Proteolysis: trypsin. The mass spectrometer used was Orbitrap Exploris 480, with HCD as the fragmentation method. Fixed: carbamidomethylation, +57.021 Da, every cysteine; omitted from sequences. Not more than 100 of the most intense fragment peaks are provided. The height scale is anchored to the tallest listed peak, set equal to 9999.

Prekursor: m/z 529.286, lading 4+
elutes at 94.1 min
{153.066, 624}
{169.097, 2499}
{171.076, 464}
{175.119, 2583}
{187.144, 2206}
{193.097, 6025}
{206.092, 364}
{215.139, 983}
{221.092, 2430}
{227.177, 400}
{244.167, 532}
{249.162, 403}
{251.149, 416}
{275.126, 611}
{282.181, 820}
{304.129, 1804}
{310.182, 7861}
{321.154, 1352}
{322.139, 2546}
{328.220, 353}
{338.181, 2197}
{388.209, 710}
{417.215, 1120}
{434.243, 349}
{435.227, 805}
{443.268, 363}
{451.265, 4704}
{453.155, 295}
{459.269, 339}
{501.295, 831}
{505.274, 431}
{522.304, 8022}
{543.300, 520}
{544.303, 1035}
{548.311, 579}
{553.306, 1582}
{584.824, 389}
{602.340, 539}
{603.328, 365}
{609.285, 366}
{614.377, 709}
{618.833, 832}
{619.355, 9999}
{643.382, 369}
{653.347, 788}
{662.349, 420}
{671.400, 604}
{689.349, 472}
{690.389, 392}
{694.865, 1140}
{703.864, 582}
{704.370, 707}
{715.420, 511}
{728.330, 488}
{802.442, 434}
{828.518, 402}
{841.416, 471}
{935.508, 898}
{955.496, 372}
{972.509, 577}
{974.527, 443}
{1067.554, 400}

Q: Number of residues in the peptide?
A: Its length is 19 residues.

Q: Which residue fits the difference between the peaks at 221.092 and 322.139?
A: With a residue mass of 101.048, threonine (T) matches the gap of 101.047.

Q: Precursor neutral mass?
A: Mass (neutral) 2113.115 Da, computed as (m/z − 1.00728) × 4.

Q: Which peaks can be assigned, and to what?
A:
- y1, 175.119
- y2, 338.181
- y3, 451.265
- y4, 522.304
- y5, 619.355
- y5^2, 310.182
- y6, 690.389
- b2, 221.092
- b3, 322.139
- b4, 435.227
- b5, 548.311
- b8, 935.508
- b10^2, 553.306
- b11^2, 618.833
- b12^2, 662.349
- y2-NH3, 321.154
- y3-NH3, 434.243
- y4-NH3, 505.274
- b3-H2O, 304.129
- b4-H2O, 417.215
- b6-H2O, 643.382
- b10-H2O^2, 544.303
- b12-H2O^2, 653.347
- b13-H2O^2, 703.864
- a2, 193.097
- internal AP, 169.097
- internal TI-CO, 187.144
- internal TI, 215.139
- internal IL, 227.177
- internal IH, 251.149
- internal HH, 275.126
- internal PAL, 282.181
- internal TIL, 328.220
- internal IHH, 388.209
- internal LIHH, 501.295
- b13-H2O^2+i, 704.370

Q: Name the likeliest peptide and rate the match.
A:
- GYTILIHHIGMSTAPALYR - almost certain, 99%